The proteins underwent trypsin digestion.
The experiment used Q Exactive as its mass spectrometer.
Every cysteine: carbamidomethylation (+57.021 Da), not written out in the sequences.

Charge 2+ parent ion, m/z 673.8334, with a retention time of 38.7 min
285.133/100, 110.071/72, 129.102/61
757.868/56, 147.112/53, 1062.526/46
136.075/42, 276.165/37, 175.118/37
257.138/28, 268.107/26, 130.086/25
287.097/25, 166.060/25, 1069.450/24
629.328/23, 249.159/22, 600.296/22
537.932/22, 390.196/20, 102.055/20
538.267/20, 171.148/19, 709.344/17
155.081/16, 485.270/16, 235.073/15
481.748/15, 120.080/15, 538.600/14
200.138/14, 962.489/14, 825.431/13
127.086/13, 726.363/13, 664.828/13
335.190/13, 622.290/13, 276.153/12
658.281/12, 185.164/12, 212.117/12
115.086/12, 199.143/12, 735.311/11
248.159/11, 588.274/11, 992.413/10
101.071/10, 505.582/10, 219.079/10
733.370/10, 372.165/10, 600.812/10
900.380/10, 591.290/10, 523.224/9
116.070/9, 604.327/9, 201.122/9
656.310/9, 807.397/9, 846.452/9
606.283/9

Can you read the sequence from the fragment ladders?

The precursor m/z of 673.8334 at charge 2+ translates to a neutral mass of 1345.652 Da.

y series, read from the C-terminus, beginning at water plus a proton (19.018):
y1 147.112: +128.094 = K
y2 276.153: +129.041 = E
y3 390.196: +114.043 = N
y5 604.327: +214.131 = a mass that would fit L/I + T
y6 733.370: +129.043 = E
y7 846.452: +113.082 = L/I
y9 1062.526: +216.074 = a mass that would fit D + T, or E + S
The gap from the last y ion to the whole peptide (MH+) is 284.13, which corresponds to a mass that would fit F + H

For the b series, read from the N-terminus and start from a proton (1.007):
b2 285.133: +284.126 = a mass that would fit F + H
b3 372.165: +87.032 = S

The complement of y 846.452 lies 129.05 from b 372.165: E

That gives (284.126 Da)SELE(214.131 Da)NEK; these steps do not settle the rest. L = Leu or Ile.

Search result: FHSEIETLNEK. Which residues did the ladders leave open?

284.126 Da is FH, whose residues add up to 284.127.
214.131 Da is TL, whose residues add up to 214.132.
The whole peptide comes to 1345.651 Da, against 1345.652 measured.

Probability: 99%
Ions assigned: imm. E (102.055); imm. H (110.071); imm. F (120.080); y(1)-H2O (129.102); y(1)-NH3 (130.086); y(1) (147.112); a(2) (257.138); y(2) (276.153); b(2) (285.133); b(3) (372.165); y(3) (390.196); y(4)-H2O (485.270); y(10)-H2O²⁺ (591.290); y(10)²⁺ (600.296); y(5) (604.327); parent-H2O²⁺ (664.828); y(6) (733.370); y(7) (846.452); y(9) (1062.526)